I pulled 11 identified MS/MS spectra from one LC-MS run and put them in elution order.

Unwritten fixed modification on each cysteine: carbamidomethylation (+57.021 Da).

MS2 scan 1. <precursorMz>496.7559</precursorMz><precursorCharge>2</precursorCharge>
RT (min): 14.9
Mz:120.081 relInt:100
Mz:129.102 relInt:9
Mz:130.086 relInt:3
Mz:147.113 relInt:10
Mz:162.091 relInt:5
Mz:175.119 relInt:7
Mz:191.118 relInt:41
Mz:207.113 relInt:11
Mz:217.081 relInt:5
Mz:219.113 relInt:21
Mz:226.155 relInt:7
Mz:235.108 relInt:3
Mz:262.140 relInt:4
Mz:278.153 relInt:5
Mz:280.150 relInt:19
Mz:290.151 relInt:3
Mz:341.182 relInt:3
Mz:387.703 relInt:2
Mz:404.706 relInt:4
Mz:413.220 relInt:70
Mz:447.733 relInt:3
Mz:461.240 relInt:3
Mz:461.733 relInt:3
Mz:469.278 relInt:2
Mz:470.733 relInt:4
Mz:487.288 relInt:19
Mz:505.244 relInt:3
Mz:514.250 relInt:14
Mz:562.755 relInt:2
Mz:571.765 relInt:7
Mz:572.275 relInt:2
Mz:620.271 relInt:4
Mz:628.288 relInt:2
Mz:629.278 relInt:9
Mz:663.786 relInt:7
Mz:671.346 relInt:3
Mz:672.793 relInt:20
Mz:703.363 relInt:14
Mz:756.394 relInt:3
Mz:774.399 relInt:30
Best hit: AFASEPKDK
Certainty: 0.99
Modifications: none
Monoisotopic mass: 991.4975 Da
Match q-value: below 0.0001
Measured neutral mass: 991.497 Da
Peaks accounted for: y1 +K (147.113), y2 +D (262.140), y4 +PK (487.288), y6 +SE (703.363), y7 +A (774.399), y7++ (387.703), y8++ +F (461.240), b2 +AF (219.113), b3 +A (290.151), y1-H2O (129.102), y1-NH3 (130.086), y4-H2O (469.278), y7-H2O (756.394), a2 (191.118), int. SE (217.081), int. PK (226.155), int. PKD (341.182), imm(F) (120.081)

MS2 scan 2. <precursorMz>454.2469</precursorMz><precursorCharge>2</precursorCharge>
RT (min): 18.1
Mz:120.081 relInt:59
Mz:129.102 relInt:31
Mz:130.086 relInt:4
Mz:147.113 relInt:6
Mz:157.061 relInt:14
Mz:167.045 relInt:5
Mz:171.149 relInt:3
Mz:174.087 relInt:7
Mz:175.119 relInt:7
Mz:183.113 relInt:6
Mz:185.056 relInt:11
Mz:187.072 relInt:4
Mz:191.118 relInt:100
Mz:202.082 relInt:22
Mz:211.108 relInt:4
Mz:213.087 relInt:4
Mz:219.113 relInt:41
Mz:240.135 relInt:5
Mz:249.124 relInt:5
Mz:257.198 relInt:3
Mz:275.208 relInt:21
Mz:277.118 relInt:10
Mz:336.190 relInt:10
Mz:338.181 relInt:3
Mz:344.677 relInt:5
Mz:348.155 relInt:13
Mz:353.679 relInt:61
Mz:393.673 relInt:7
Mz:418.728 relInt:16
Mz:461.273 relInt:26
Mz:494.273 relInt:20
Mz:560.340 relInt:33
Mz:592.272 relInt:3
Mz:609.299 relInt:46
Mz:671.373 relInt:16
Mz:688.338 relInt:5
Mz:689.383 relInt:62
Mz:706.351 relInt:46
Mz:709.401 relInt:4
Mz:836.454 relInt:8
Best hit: AFEVGEKK
Certainty: 0.99
Modifications: none
Monoisotopic mass: 906.4811 Da
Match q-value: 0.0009
Organism: Dicentrarchus labrax
Measured neutral mass: 906.479 Da
Peaks accounted for: y1 +K (147.113), y2 +K (275.208), y4 +GE (461.273), y5 +V (560.340), y6 +E (689.383), y7 +F (836.454), y7++ (418.728), b2 +AF (219.113), b3 +E (348.155), y1-H2O (129.102), y1-NH3 (130.086), y2-H2O (257.198), y6-H2O (671.373), y6-H2O++ (336.190), a2 (191.118), int. GE (187.072), int. FE-CO (249.124), int. FE (277.118), imm(F) (120.081)

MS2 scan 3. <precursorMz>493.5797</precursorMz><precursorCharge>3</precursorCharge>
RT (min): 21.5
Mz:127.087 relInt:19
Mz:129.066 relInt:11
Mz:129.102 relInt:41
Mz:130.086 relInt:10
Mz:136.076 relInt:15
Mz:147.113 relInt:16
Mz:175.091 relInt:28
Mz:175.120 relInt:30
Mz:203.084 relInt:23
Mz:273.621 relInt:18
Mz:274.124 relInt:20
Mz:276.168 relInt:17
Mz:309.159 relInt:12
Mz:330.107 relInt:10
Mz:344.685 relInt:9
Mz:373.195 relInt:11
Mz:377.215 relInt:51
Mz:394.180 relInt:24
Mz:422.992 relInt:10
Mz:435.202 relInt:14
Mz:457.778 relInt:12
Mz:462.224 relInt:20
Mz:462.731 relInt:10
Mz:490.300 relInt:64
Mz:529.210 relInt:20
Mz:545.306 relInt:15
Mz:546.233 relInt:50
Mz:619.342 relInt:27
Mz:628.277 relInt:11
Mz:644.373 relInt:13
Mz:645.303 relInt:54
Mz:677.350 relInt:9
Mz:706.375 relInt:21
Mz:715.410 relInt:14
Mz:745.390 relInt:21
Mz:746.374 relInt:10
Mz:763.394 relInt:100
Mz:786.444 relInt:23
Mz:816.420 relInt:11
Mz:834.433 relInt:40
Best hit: KCEQVAGSELTTR
Certainty: 0.99
Modifications: only the fixed ones
Monoisotopic mass: 1477.7195 Da
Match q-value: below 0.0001
Organism: Dicentrarchus labrax
Measured neutral mass: 1477.717 Da
Peaks accounted for: y1 +R (175.120), y2 +T (276.168), y3 +T (377.215), y4 +L (490.300), y5 +E (619.342), y6 +S (706.375), y7 +G (763.394), y8 +A (834.433), b4 (546.233), b4++ (273.621), b5 +V (645.303), y6-H2O++ (344.685), y7-H2O (745.390), y7-NH3 (746.374), y7-H2O++ (373.195), y8-H2O (816.420), b4-NH3 (529.210), b5-NH3 (628.277), int. AG (129.066)

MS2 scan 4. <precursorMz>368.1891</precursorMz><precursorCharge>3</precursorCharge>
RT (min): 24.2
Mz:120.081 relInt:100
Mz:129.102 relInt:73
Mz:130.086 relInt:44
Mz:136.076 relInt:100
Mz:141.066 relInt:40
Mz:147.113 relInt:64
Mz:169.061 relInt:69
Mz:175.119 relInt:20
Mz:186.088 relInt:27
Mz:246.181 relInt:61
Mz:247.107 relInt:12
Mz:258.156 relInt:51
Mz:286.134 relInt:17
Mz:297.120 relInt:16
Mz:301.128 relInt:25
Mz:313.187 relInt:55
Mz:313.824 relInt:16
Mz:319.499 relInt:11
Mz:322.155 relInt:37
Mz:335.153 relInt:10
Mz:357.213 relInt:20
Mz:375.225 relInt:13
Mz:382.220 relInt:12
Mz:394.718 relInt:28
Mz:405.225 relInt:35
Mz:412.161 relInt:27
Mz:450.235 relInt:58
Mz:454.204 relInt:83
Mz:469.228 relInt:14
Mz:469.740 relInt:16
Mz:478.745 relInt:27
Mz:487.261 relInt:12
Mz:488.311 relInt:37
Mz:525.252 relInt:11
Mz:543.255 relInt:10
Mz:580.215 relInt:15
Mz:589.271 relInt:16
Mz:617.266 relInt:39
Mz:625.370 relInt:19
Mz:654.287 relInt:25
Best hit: EGQYHIEVK
Certainty: 0.99
Modifications: none
Monoisotopic mass: 1101.5455 Da
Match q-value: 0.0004
Organism: Dicentrarchus labrax
Measured neutral mass: 1101.545 Da
Peaks accounted for: y1 +K (147.113), y2 +V (246.181), y3 +E (375.225), y4 +I (488.311), y5 +H (625.370), y5++ (313.187), y6++ +Y (394.718), y8++ +GQ (487.261), y1-H2O (129.102), y1-NH3 (130.086), y3-H2O (357.213), y7-NH3++ (450.235), y8-NH3++ (478.745), b2-H2O (169.061), b3-H2O (297.120), int. GQ (186.088), int. YH (301.128), int. YHIE (543.255), imm(Y) (136.076)

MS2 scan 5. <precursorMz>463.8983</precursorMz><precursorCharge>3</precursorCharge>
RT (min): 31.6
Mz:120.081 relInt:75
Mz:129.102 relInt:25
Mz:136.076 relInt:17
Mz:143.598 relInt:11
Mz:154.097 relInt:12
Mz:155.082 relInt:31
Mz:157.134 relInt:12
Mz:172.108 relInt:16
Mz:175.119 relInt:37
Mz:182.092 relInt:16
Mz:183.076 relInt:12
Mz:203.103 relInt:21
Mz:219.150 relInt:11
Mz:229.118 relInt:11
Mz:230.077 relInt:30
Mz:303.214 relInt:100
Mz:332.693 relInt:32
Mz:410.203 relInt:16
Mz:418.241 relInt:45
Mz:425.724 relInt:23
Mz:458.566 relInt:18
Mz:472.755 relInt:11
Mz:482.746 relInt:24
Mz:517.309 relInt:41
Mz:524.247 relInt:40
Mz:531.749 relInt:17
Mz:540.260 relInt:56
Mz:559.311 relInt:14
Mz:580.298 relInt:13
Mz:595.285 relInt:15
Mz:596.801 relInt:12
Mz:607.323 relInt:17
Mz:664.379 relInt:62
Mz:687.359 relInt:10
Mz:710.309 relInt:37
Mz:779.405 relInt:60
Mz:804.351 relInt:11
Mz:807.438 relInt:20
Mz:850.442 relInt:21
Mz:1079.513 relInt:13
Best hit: TENTHSLSLTMR
Certainty: 0.90
Modifications: none
Monoisotopic mass: 1388.6718 Da
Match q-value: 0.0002
Organism: Dicentrarchus labrax
Measured neutral mass: 1388.673 Da
Peaks accounted for: y1 +R (175.119), y5 (607.323), y7 +SL (807.438), y8++ +H (472.755), y10++ +NT (580.298), a2 (203.103)
Probably mixed in: QAIDNADFVDKR/3 at m/z 464.57, with y2 (303.214), y3 (418.241), y4 (517.309), y5 (664.379), y6 (779.405), y7 (850.442), y9 (1079.513)

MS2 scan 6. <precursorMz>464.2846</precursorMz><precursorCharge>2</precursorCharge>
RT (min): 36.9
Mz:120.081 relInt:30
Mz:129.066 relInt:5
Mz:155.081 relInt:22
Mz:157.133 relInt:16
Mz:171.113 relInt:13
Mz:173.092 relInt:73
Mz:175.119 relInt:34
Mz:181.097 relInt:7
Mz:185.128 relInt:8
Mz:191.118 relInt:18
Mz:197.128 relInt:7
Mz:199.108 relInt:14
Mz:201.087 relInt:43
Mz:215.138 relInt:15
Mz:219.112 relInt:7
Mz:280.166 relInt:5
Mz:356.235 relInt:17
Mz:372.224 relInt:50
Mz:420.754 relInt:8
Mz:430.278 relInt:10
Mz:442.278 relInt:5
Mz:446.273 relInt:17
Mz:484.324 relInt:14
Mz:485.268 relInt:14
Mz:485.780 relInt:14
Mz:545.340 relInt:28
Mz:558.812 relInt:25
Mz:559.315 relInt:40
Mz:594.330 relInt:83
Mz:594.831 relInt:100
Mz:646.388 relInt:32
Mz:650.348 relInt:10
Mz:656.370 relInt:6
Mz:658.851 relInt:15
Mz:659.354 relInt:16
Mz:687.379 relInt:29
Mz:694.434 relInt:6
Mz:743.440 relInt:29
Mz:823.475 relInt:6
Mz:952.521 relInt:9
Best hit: LAPTVSALR
Certainty: 0.99
Modifications: none
Monoisotopic mass: 926.5549 Da
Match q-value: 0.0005
Organism: Dicentrarchus labrax
Measured neutral mass: 926.555 Da
Peaks accounted for: y1 +R (175.119), y4 +SAL (446.273), y5 +V (545.340), y6 +T (646.388), y7 +P (743.440), y7++ (372.224), b2 +LA (185.128), a2 (157.133)

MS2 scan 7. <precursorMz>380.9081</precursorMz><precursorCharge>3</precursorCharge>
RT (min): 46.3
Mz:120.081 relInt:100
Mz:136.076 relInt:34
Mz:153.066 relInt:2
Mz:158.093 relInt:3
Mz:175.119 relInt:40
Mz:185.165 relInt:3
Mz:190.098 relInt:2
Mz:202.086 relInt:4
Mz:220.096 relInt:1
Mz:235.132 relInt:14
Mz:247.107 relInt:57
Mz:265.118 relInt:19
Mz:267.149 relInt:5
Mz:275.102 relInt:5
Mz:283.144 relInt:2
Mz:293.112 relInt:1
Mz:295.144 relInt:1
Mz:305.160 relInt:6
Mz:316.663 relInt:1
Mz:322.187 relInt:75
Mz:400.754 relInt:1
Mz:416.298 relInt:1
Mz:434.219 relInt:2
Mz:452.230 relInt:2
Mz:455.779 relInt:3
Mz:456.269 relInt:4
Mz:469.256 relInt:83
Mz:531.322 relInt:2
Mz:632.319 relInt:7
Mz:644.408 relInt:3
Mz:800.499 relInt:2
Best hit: VLQGVLDKIR
Certainty: 0.90
Modifications: none
Monoisotopic mass: 1139.7026 Da
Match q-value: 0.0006
Organism: Dicentrarchus labrax
Measured neutral mass: 1139.702 Da
Peaks accounted for: y1 +R (175.119), y3 +KI (416.298), y4 +D (531.322), y5 +L (644.408), y7 +GV (800.499), y7++ (400.754), y1-NH3 (158.093), y8-H2O++ (455.779), y8-NH3++ (456.269), a2 (185.165)

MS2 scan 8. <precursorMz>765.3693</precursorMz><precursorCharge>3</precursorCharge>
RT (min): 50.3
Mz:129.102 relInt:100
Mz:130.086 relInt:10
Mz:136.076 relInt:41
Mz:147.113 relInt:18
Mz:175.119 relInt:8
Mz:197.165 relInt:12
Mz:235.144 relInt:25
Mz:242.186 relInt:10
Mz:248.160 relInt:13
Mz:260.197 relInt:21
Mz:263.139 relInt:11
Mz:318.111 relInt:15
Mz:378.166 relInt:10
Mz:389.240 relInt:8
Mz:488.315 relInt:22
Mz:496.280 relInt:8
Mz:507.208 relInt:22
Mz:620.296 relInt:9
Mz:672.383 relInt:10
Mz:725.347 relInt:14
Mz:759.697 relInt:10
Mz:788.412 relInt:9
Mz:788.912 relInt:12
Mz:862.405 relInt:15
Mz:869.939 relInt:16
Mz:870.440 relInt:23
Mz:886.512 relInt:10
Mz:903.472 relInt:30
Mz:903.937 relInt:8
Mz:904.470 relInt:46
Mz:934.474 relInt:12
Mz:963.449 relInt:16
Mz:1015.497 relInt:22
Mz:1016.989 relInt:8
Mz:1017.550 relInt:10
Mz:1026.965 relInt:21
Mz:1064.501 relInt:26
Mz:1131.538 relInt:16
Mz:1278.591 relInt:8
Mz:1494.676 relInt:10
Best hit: KIMDALQDTDVTTHNDFTTK
Certainty: 0.99
Modifications: none
Monoisotopic mass: 2293.0896 Da
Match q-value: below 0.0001
Organism: Dicentrarchus labrax
Measured neutral mass: 2293.086 Da
Peaks accounted for: y1 +K (147.113), y2 +T (248.160), y4 +FT (496.280), y6 +ND (725.347), y7 +H (862.405), y8 +T (963.449), y9 +T (1064.501), y11 +DV (1278.591), y13 +DT (1494.676), y16++ +ALQ (903.937), y18++ +MD (1026.965), b2 +KI (242.186), b6 (672.383), b10 (1131.538), y1-H2O (129.102), y1-NH3 (130.086), precursor-NH3+++ (759.697), int. MDA (318.111)

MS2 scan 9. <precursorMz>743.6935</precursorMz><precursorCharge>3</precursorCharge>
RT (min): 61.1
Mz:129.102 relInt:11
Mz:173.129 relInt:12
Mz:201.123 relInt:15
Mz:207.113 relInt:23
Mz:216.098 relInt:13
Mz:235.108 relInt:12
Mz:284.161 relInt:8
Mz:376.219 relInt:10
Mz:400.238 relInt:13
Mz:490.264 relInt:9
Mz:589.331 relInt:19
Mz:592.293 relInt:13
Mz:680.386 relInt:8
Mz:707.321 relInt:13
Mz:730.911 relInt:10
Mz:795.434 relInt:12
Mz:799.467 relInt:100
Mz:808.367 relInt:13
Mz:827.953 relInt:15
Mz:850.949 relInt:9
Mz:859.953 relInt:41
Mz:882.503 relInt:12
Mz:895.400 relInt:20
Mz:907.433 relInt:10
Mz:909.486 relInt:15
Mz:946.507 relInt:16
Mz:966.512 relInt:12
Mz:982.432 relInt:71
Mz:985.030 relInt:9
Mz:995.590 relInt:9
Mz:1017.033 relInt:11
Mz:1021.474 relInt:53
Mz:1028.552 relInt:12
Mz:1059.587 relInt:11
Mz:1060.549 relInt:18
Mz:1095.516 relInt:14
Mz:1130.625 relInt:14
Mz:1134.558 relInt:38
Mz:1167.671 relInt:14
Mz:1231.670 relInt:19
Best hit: SFVSSHVYNIISSTDSETQK
Certainty: 0.99
Modifications: none
Monoisotopic mass: 2228.0597 Da
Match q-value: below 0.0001
Organism: Dicentrarchus labrax
Measured neutral mass: 2228.059 Da
Peaks accounted for: y3 +TQK (376.219), y5 +SE (592.293), y6 +D (707.321), y7 +T (808.367), y8 +S (895.400), y9 +S (982.432), y10 +I (1095.516), b2 +SF (235.108), b8 (907.433), b9 +N (1021.474), b10 +I (1134.558), y1-H2O (129.102), a2 (207.113), int. VYNI (490.264)

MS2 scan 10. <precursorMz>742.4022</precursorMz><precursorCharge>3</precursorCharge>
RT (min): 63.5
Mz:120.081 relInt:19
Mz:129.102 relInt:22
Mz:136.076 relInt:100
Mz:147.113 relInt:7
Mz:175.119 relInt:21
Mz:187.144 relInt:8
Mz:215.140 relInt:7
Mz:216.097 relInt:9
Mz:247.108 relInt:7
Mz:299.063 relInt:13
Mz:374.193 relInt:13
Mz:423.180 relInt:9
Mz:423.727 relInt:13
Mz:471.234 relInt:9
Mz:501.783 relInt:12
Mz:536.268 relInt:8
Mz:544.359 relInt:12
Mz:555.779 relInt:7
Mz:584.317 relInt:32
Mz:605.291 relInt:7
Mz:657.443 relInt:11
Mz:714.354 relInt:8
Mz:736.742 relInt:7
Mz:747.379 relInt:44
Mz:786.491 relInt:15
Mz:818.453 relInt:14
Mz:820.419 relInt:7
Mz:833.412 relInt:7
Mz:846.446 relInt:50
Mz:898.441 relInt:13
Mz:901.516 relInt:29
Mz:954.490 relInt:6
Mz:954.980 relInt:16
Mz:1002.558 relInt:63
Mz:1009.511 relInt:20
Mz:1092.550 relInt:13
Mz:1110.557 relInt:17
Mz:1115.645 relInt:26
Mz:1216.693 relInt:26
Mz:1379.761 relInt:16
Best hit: REGQIYVYTLTDEIQLKR
Certainty: 0.99
Modifications: none
Monoisotopic mass: 2224.1852 Da
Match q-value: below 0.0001
Measured neutral mass: 2224.185 Da
Peaks accounted for: y1 +R (175.119), y4 +QLK (544.359), y5 +I (657.443), y6 +E (786.491), y7 +D (901.516), y8 +T (1002.558), y8++ (501.783), y9 +L (1115.645), y10 +T (1216.693), y11 +Y (1379.761), b4 (471.234), b5 +I (584.317), b6 +Y (747.379), b6++ (374.193), b7 +V (846.446), b7++ (423.727), b8 +Y (1009.511), b9 +T (1110.557), b9++ (555.779), b9-H2O (1092.550), a7 (818.453), int. TL-CO (187.144), int. TL (215.140), imm(Y) (136.076)

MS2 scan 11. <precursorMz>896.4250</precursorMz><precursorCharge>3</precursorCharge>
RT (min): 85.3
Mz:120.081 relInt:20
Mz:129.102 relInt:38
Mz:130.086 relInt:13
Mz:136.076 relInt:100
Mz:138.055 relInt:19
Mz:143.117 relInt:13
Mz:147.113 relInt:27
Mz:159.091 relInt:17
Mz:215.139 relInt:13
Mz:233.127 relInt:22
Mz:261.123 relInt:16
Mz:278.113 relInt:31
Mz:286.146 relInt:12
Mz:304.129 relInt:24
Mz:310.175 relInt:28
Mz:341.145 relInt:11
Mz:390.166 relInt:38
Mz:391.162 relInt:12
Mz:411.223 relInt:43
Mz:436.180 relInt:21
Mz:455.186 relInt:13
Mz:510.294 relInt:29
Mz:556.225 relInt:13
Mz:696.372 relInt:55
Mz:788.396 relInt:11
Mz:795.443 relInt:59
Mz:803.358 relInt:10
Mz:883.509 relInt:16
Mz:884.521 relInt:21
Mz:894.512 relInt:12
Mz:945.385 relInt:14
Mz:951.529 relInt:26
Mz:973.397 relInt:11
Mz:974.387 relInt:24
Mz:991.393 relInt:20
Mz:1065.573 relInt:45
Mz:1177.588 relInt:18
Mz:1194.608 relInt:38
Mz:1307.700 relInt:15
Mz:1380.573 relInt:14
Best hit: GTYNPENNTPYEIENGVVWVTYK
Certainty: 0.99
Modifications: none
Monoisotopic mass: 2686.2551 Da
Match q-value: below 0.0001
Organism: Dicentrarchus labrax
Measured neutral mass: 2686.253 Da
Peaks accounted for: y1 +K (147.113), y2 +Y (310.175), y3 +T (411.223), y4 +V (510.294), y5 +W (696.372), y6 +V (795.443), y7 +V (894.512), y8 +G (951.529), y9 +N (1065.573), y10 +E (1194.608), y11 +I (1307.700), b4 (436.180), b12 (1380.573), y1-H2O (129.102), y1-NH3 (130.086), y10-NH3 (1177.588), b3-H2O (304.129), b9-H2O (973.397), b9-NH3 (974.387), int. PY-CO (233.127), int. PY (261.123), int. YN (278.113), int. NPE (341.145), int. PYE (390.166), int. NPEN (455.186), imm(Y) (136.076), imm(W) (159.091)

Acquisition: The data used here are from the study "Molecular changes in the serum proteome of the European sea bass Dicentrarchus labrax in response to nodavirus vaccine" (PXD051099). Source organism: Dicentrarchus labrax. Recorded for this sample: material: blood serum. Proteins were cut into peptides with trypsin. Which instrument? Orbitrap Exploris 480.